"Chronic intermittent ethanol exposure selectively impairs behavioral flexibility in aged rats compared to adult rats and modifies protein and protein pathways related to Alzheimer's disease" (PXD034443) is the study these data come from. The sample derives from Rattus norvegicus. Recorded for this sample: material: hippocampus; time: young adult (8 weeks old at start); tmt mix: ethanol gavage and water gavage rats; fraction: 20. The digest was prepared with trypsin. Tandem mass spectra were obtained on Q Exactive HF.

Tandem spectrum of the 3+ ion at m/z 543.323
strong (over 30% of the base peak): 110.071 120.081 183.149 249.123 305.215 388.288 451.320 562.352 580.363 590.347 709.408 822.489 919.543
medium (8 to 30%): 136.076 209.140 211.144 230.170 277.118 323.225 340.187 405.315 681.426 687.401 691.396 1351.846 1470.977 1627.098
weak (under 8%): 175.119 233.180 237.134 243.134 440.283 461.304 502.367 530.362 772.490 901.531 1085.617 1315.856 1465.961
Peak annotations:
Imm-F: 120.081
internal PL-CO: 183.149
internal PL: 211.144
internal LE: 243.134
a2: 249.123
b2: 277.118
intact tag: 305.215
internal PLE: 340.187
y1: 451.320
internal K(+304.21)P-CO: 502.367
internal K(+304.21)P: 530.362
y2-H2O: 562.352
y2: 580.363
a3: 681.426
y3-H2O: 691.396
internal EK(+304.21)PL: 772.490
y4: 822.489
y6: 1351.846
Leading candidate: FEK(+304.21)PLEEK(+304.21)
Match probability: 0.99
Formula: C63[13C]14H124N12[15N]4O21
Calculated mass: 1626.9478 Da
Share of listed intensity explained: 53%
Protein match: SERPINE1 mRNA-binding protein 1 (Serbp1, Q6AXS5)
Residues: 138-145
Species: Rattus norvegicus
Order not fixed by the main ion series: F1-E2, K3-P4, L5-E6